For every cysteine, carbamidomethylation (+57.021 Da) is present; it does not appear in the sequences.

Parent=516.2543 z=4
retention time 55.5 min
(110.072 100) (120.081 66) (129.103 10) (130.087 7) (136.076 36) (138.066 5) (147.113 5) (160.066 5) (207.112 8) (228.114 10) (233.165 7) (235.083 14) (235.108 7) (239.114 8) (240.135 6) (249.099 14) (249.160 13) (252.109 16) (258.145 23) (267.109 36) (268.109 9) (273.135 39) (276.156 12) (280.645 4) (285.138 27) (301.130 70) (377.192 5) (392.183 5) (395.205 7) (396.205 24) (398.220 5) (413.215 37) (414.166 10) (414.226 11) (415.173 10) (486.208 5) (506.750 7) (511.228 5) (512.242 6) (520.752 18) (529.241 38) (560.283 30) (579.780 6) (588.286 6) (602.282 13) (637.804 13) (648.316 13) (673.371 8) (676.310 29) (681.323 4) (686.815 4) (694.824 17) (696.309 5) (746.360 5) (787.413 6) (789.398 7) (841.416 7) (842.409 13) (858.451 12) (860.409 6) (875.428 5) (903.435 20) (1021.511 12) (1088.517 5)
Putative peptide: HYLDFINHYANLFHEK picked at isotope +1, good
Modified residues: none | Intensity explained: 84% | Backbone bonds with an ion: 13 of 15 | From protein: Cytoplasmic dynein 1 heavy chain 1 (DYNC1H1, Q14204) | Residues: 3175-3190 | Organism: Homo sapiens | Observed mass: 2060.988 Da (M+1 peak) | Order not fixed by the main ion series: H1-Y2, L3-D4
Peak identities: y1+ (147.113), y2+ (276.156), y3+ (413.215), y3++ (207.112), y4+ (560.283), y4++ (280.645), y5+ (673.371), y6+ (787.413), y7+ (858.451), y8+ (1021.511), b2+ (301.130), b4+ (529.241), b5+ (676.310), b6+ (789.398), b6++ (395.205), b7+ (903.435), b8++ (520.752), b9++ (602.282), b10++ (637.804), b11++ (694.824), y1-H2O+ (129.103), y1-NH3+ (130.087), y2-H2O+ (258.145), y7-NH3+ (841.416), b3-H2O+ (396.205), b4-H2O+ (511.228), b8-NH3++ (512.242), a2+ (273.135), a5+ (648.316), int YA (235.108), int HE-CO (239.114), int HE-H2O (249.099), int NH (252.109), int HE (267.109), int FH (285.138), int YLD (392.183), int LFH (398.220), int NHY (415.173), int NHYA (486.208), immonium H (110.072), immonium F (120.081), immonium Y (136.076)

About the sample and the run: The material is from Homo sapiens. Proteins were subjected to digestion with trypsin. Note that fragmentation was by HCD.